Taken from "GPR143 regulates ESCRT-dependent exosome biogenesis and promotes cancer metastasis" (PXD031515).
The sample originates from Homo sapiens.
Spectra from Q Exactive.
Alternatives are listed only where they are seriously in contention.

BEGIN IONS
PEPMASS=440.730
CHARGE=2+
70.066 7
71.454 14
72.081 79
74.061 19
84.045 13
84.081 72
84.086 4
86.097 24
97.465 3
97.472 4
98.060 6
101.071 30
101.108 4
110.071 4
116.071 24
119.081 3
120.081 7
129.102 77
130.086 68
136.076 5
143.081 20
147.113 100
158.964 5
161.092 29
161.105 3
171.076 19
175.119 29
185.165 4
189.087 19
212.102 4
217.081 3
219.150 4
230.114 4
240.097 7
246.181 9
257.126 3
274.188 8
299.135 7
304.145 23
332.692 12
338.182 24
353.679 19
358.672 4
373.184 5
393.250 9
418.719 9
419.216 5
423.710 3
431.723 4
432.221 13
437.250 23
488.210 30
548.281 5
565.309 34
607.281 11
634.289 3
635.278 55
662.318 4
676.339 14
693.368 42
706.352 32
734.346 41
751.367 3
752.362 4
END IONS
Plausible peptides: no reliable match